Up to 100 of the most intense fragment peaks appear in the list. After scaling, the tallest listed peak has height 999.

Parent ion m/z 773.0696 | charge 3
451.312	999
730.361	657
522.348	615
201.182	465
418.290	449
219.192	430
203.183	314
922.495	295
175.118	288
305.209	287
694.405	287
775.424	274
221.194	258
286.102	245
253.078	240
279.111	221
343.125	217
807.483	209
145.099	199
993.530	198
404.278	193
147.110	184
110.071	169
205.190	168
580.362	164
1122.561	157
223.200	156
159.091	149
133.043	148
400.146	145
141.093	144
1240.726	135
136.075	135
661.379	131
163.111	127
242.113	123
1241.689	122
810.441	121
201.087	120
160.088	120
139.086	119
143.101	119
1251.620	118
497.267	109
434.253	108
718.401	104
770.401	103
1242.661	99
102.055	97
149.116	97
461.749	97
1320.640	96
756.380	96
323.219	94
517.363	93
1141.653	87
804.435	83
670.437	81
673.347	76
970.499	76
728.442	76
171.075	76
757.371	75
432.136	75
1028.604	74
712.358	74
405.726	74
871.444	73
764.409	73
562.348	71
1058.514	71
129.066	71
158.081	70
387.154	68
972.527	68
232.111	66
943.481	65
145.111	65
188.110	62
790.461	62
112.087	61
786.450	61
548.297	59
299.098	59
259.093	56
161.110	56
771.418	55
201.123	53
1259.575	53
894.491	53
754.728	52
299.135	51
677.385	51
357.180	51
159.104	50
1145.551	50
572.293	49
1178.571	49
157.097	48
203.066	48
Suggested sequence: [+304.2054]-ENLGGFAEEC[+57.0215]VLNEK[+304.2054] [99%]
Modified residues: an iTRAQ 8-plex tag on the N-terminus, carbamidomethylation on C10 and an iTRAQ 8-plex tag on K15
Precursor mass error: -0.5 ppm
Matched intensity: 25%
Source protein: Quinone oxidoreductase-like protein 2 (C7M84_012556, A0A423SYM5)
Neutral mass: 2316.187 Da
Residues whose order the peaks leave open: C10-V11
Peak identities:
102.055  E immonium
133.043  C(cam) immonium
434.253  b(1)
451.312  y(1)
548.297  b(2)
562.348  y(2)-H2O
580.362  y(2)
661.379  b(3)
677.385  y(3)-NH3
694.405  y(3)
718.401  b(4)
775.424  b(5)
790.461  y(4)-NH3
807.483  y(4)
894.491  a(6)
922.495  b(6)
993.530  b(7)
1122.561  b(8)
1251.620  b(9)

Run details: Source organism: Penaeus vannamei. Experimental condition: material: hepatopancreas; treatment: white spot syndrome virus infection; time: 12 h post infection. Protease for the digest: trypsin. The instrument used was Q Exactive HF.